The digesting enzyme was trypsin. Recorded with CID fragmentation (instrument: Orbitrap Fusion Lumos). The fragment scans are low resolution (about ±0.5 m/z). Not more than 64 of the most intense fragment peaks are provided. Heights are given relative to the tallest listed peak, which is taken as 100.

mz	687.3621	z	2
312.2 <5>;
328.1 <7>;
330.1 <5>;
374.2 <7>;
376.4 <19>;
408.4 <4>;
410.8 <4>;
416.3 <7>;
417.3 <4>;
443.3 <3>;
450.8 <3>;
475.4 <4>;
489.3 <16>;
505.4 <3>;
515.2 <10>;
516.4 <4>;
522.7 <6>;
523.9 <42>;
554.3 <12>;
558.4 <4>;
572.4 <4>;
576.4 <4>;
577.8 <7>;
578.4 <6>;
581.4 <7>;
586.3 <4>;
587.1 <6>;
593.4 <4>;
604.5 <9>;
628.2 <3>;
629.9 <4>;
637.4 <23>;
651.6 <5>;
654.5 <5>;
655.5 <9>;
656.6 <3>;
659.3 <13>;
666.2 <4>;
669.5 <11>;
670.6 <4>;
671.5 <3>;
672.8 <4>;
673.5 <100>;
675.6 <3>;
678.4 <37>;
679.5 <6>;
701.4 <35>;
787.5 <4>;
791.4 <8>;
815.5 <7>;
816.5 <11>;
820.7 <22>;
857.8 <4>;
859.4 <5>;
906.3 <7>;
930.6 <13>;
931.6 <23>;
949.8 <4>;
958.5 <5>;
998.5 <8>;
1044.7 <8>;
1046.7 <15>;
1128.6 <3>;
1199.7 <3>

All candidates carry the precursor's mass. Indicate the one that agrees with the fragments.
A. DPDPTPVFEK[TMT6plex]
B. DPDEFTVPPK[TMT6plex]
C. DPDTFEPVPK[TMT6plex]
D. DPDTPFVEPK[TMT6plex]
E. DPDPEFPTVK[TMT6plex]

Option E.

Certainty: 0.99
Ions assigned:
- 328.1: b3
- 376.4: y1
- 410.8: y5(2+)
- 475.4: y2
- 523.9: y7(2+)
- 554.3: b5
- 558.4: y3-H2O
- 576.4: y3
- 581.4: y8(2+)
- 629.9: y9(2+)
- 655.5: y4-H2O
- 656.6: y4-H2O M+1
- 673.5: y4
- 678.4: p-H2O(2+)
- 701.4: b6
- 820.7: y5
- 931.6: y6-H2O
- 998.5: b9
- 1046.7: y7